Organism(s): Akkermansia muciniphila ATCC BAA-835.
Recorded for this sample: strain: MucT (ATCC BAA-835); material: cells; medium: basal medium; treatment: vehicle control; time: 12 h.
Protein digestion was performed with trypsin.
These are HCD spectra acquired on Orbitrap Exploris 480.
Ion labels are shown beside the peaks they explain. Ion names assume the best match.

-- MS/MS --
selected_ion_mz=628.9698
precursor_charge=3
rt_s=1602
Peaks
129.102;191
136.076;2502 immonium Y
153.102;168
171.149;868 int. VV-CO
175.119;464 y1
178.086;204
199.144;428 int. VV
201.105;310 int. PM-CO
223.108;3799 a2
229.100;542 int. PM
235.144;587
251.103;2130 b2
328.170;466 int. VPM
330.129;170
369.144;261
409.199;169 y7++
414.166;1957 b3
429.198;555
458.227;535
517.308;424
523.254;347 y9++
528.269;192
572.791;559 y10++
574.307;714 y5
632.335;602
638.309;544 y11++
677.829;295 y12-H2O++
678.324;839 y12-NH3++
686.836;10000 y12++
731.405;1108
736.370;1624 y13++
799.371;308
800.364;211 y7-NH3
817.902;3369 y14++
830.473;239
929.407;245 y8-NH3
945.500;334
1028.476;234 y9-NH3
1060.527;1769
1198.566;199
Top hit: SYYVPMVVEQDGRGER
How sure: 99%
Monoisotopic mass: 1883.8836 Da | Cleavages seen: 9 of 15 | Protein: ATP-dependent Clp protease proteolytic subunit (clpP, B2UQZ2) | Specificity: one end was not made by the enzyme | Residues the ladder does not order: S1-Y2, V8-E9, Q10-D11, G12-E15